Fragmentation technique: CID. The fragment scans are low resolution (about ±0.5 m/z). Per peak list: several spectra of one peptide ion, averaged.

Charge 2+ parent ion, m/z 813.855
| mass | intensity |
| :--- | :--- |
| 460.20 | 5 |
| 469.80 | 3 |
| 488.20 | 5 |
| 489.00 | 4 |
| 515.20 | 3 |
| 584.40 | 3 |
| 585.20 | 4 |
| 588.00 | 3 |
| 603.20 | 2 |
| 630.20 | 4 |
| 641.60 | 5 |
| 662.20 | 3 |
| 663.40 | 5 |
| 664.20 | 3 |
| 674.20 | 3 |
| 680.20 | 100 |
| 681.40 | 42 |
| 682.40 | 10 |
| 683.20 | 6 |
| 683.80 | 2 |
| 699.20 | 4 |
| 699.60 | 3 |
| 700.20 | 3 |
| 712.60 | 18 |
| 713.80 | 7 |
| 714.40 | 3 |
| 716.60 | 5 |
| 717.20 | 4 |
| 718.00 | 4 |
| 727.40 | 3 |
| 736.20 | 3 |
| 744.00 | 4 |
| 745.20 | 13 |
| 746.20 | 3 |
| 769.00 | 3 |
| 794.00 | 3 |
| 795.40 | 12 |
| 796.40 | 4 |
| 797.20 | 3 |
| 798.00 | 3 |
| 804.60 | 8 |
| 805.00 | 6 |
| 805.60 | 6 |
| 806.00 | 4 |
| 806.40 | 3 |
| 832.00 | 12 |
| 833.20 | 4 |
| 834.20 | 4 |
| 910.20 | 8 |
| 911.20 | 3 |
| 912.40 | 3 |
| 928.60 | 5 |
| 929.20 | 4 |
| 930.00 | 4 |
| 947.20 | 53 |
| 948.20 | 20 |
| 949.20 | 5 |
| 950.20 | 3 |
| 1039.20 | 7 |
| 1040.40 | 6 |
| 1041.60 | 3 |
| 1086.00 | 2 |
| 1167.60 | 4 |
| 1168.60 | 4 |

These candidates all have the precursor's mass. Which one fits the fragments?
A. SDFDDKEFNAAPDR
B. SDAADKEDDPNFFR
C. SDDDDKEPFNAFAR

B, sequence SDAADKEDDPNFFR. Matching b and y ions: 3 for A, 13 for B and 2 for C.

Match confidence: almost certain
Ion assignments: 680.20 -> y5 | 947.20 -> b9 | 948.20 -> b9 M+1 | 712.60 -> y12²⁺ | 832.00 -> b8 | 795.40 -> y6 | 804.60 -> precursor-H2O²⁺ | 910.20 -> y7 | 929.20 -> b9-H2O | 717.20 -> b7 | 796.40 -> y6 M+1 | 699.20 -> b7-H2O | 911.20 -> y7 M+1 | 588.00 -> b6 | 662.20 -> y5-H2O